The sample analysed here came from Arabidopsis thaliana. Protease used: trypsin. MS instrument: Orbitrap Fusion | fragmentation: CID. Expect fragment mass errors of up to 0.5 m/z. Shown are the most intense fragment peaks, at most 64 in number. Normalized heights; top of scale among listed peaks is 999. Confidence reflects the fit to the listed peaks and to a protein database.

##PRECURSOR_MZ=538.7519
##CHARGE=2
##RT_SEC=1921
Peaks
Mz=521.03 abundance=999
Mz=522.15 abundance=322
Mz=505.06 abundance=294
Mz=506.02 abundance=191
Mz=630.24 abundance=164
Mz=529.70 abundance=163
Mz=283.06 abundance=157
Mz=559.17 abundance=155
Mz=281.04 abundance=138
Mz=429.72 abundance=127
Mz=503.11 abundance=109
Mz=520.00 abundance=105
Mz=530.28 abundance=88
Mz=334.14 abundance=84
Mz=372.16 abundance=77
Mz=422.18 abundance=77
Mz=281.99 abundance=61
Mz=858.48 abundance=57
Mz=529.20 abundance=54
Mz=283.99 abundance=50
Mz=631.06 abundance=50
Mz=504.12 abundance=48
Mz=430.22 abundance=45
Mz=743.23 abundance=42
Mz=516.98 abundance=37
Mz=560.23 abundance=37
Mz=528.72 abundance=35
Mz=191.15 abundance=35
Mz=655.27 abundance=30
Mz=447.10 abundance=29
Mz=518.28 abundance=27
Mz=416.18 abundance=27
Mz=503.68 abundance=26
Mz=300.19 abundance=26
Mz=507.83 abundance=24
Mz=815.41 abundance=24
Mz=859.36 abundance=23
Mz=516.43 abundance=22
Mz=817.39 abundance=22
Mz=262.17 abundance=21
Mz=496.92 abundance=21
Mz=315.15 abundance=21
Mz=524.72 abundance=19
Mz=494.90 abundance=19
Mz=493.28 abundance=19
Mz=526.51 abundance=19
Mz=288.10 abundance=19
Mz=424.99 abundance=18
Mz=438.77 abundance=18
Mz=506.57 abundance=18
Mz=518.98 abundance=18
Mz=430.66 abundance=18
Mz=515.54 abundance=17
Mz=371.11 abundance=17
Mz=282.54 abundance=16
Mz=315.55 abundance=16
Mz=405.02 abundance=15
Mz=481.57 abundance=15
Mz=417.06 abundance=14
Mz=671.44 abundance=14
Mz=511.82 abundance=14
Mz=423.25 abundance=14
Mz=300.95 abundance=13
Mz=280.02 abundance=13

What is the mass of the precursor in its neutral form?
A neutral mass of 1075.489 Da follows from (m/z − 1.00728) × 2.

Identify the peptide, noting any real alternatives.
1) AFDLAHC[Carbamidomethyl]SR: 0.85
2) AFDIAHC[Carbamidomethyl]SR: 0.10
Mass alone cannot separate the I and L versions.

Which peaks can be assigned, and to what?
  630.24 y5
  529.70 precursor-H2O++
  559.17 y4
  429.72 y7++
  503.11 y8++
  334.14 b3
  372.16 y6++
  422.18 y3
  858.48 y7
  631.06 y5 13C
  560.23 y4 13C
  191.15 a2
  655.27 b6
  447.10 b4
  518.28 b5
  815.41 b7
  859.36 y7 13C
  262.17 y2
  423.25 y3 13C

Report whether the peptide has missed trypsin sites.
No missed cleavages.

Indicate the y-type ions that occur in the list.
y2, y3, y4, y5, y6, y7 and y8.

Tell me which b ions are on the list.
b3, b4, b5, b6 and b7.

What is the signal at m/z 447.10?
Peak at m/z 447.10, assigned b4: the first 4 residues (AFDL), charge 1+.